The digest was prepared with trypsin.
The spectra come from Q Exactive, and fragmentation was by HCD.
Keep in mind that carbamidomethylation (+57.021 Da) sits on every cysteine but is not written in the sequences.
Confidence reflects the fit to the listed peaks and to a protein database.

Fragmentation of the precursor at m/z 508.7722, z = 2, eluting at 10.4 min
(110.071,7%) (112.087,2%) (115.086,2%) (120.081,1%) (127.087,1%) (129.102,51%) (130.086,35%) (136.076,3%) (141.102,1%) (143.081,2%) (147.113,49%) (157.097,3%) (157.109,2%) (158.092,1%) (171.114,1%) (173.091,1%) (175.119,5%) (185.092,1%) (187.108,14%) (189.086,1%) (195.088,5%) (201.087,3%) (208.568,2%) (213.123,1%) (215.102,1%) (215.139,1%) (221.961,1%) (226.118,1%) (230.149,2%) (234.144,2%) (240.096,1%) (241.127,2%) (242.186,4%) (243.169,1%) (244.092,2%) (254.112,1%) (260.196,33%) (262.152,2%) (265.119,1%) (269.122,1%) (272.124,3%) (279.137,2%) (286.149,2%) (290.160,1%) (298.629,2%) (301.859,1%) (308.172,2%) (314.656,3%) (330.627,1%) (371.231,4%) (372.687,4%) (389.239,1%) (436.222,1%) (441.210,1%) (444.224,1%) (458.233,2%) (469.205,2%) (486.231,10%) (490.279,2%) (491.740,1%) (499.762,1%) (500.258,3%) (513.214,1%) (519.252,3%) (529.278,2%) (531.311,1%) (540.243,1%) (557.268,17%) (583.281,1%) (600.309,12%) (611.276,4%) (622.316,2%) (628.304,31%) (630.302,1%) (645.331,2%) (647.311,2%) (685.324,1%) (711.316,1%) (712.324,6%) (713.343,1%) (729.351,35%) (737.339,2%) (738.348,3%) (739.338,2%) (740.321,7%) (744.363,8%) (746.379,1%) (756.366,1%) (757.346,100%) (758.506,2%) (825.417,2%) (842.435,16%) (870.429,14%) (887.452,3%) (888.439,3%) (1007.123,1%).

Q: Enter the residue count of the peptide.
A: 9 residues long.

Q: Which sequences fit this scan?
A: REAEAAELK
Estimated confidence: 0.99
Lower-ranked matches: nothing close

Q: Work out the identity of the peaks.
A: b7 at 757.346 | y1-18 at 129.102 | y1 at 147.113 | y1-17 at 130.086 | a7 at 729.351 | y2 at 260.196 | b6 at 628.304 | b5 at 557.268 | a8 at 842.435 | b8 at 870.429 | a6 at 600.309 | b4 at 486.231 | b7-17 at 740.321 | y3-18 at 371.231 | y2-18 at 242.186 | b6-17 at 611.276 | precursor-17^2+ at 500.258 | int. EA at 201.087 | b6^2+ at 314.656 | int. AEA at 272.124 | b4-17 at 469.205 | immonium R-17 at 112.087 | b2 at 286.149 | int. AA-28 at 115.086 | b7-18 at 739.338 | a4 at 458.233 | int. AA at 143.081 | b5^2+ at 279.137 | y2-17 at 243.169 | y5 at 531.311 | y3 at 389.239 | b2-17 at 269.122 | precursor-18^2+ at 499.762 | int. AEA-18 at 254.112 | int. EA-28 at 173.091 | b5-17 at 540.243

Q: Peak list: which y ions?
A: y1, y2, y3 and y5.

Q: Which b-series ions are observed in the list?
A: b2, b4, b5, b6, b7 and b8.

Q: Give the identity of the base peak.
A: What appears at m/z 757.346 is b7, namely the first 7 residues (REAEAAE), charge 1+.

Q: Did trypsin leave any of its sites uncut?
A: Cleavage was missed after R1, for a total of 1.